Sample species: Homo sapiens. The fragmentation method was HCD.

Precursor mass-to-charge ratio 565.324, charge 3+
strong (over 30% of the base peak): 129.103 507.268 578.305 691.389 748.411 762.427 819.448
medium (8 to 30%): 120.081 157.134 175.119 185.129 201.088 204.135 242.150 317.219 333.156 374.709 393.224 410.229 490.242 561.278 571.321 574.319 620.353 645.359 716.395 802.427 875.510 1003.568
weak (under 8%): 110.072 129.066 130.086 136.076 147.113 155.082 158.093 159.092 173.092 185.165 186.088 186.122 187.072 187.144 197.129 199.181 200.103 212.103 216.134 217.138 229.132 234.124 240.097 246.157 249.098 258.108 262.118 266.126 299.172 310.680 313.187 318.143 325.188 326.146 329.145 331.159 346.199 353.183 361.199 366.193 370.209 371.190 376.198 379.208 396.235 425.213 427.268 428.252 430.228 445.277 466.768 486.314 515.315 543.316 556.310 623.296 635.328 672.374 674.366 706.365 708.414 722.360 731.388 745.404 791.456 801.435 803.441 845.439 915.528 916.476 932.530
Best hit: HQLQLAGALAIANFAR, confident, 99%
Calculated monoisotopic mass: 1692.9424 Da | Share of listed intensity explained: 72% | Precursor neutral mass: 1692.950 Da | Order not shown by the fragments: H1-Q2, A12-N13
Peaks accounted for: 578.305 y5 | 691.389 b6 | 819.448 b8 | 507.268 b4 | 762.427 y7 | 748.411 b7 | 175.119 y1 | 1003.568 b10 | 157.134 internal-LA-CO | 620.353 b5 | 716.395 b14-NH3++ | 185.129 internal-LA | 875.510 y8 | 120.081 imm F | 374.709 b7++ | 802.427 b8-NH3 | 490.242 b4-NH3 | 561.278 y5-NH3 | 410.229 b8++ | 333.156 internal-ANF | 393.224 y3 | 242.150 internal-QL | 674.366 b6-NH3 | 932.530 b9 | 266.126 b2 | 110.072 imm H | 346.199 b6++ | 246.157 y2 | 376.198 y3-NH3 | 801.435 b8-H2O | 791.456 a8 | 379.208 b3 | 299.172 internal-IAN | 229.132 y2-NH3 | 129.066 internal-AG | 745.404 y7-NH3 | 310.680 b5++ | 186.088 internal-AN | 158.093 y1-NH3 | 200.103 internal-AGA | 313.187 internal-QLA | 466.768 b9++ | 731.388 b7-NH3 | 366.193 b7-NH3++ | 361.199 b3-H2O | 249.098 b2-NH3 | 370.209 internal-QLQ | 262.118 internal-NF | 234.124 internal-NF-CO